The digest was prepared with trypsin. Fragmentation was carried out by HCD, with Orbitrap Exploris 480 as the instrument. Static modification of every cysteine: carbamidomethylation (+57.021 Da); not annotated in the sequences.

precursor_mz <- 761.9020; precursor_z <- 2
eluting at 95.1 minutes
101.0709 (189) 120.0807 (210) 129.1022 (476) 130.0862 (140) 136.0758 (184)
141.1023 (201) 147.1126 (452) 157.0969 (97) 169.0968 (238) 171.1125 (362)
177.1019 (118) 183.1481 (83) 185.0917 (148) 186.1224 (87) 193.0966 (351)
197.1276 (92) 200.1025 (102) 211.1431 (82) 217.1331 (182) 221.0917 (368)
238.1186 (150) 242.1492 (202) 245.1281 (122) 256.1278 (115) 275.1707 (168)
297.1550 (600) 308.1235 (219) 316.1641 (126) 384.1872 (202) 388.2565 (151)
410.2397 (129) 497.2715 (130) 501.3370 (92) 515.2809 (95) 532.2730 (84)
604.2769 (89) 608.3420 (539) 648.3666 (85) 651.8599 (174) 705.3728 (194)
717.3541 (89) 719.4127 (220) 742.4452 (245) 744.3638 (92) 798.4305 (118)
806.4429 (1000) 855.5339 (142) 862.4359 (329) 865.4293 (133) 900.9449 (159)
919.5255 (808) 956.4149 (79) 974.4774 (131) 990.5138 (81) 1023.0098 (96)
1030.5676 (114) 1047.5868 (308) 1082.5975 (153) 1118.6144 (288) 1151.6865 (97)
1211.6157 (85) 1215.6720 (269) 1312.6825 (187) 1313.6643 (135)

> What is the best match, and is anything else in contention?
GYSPAQISAM[+15.9949]ILQK (99%)

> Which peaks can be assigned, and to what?
806.4429	y7
919.5255	y8
297.1550	internal PAQ
608.3420	y11²⁺
129.1022	y1-H2O
147.1126	y1
221.0917	b2
193.0966	a2
1047.5868	y9
1118.6144	y10
1215.6720	y11
742.4452	y7-CH4SO
169.0968	internal PA
719.4127	y6
308.1235	b3
384.1872	internal SPAQ
242.1492	internal QI
141.1023	internal PA-CO
101.0709	immonium Q
1312.6825	b13-CH4SO
136.0758	immonium Y
651.8599	y12²⁺
275.1707	y2
388.2565	y3
238.1186	internal SPA-H2O
185.0917	internal SP
855.5339	y8-CH4SO
130.0862	y1-NH3
497.2715	internal PAQIS
410.2397	internal PAQI
256.1278	internal SPA
1030.5676	y9-NH3
200.1025	internal AQ
157.0969	internal SP-CO
501.3370	y4
717.3541	b7
604.2769	b6
648.3666	y5

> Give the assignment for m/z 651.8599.
m/z 651.8599 corresponds to y12²⁺, i.e. the last 12 residues (SPAQISAMILQK), charge 2+.

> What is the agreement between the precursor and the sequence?
Using the theoretical m/z of 761.9003, one obtains an error of +2.2 ppm.

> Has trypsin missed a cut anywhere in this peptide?
It has none.